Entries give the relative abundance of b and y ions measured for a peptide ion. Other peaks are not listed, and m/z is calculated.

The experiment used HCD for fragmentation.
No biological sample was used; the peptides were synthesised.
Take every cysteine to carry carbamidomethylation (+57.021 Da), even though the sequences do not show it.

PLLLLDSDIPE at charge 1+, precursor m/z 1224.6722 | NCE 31
```text
1. 211.144;34 = b2+
2. 245.113;9 = y2+
3. 324.228;80 = b3+
4. 437.312;64 = b4+
5. 550.396;26 = b5+
6. 665.423;30 = b6+
7. 752.455;10 = b7+
8. 867.482;100 = b8+
9. 980.566;10 = b9+
```

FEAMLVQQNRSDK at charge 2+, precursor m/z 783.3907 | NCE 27
```text
1. 147.113;14 = y1+
2. 277.118;57 = b2+
3. 348.155;100 = b3+
4. 479.196;29 = b4+
5. 544.296;29 = y9++
6. 592.280;29 = b5+
7. 609.817;29 = y10++
8. 619.316;14 = y5+
9. 645.335;86 = y11++
10. 709.856;29 = y12++
11. 710.338;14 = b12++
12. 747.374;29 = y6+
13. 875.433;100 = y7+
14. 974.501;100 = y8+
15. 1087.585;57 = y9+
16. 1218.626;29 = y10+
17. 1289.663;29 = y11+
18. 1419.669;14 = b12+
```

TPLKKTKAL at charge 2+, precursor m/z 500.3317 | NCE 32
```text
1. 132.102;11 = y1+
2. 199.108;23 = b2+
3. 203.139;14 = y2+
4. 312.192;9 = b3+
5. 399.266;16 = b7++
6. 401.281;17 = y7++
7. 432.282;8 = y4+
8. 434.784;33 = b8++
9. 440.287;6 = b4+
10. 449.808;100 = y8++
11. 560.377;27 = y5+
12. 568.382;5 = b5+
13. 688.472;37 = y6+
14. 801.556;26 = y7+
15. 898.608;8 = y8+
```

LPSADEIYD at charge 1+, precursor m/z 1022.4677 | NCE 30
```text
1. 211.144;13 = b2+
2. 297.108;6 = y2+
3. 298.176;11 = b3+
4. 369.213;8 = b4+
5. 484.240;26 = b5+
6. 613.283;100 = b6+
7. 726.367;29 = b7+
8. 889.430;3 = b8+
9. 909.384;8 = y8+
```

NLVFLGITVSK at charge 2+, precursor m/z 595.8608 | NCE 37
```text
1. 147.113;8 = y1+
2. 228.134;100 = b2+
3. 234.145;40 = y2+
4. 327.203;68 = b3+
5. 333.213;23 = y3+
6. 434.261;54 = y4+
7. 474.271;4 = b4+
8. 547.345;9 = y5+
9. 587.355;2 = b5+
10. 604.366;52 = y6+
11. 717.451;35 = y7+
12. 864.519;59 = y8+
13. 963.587;33 = y9+
```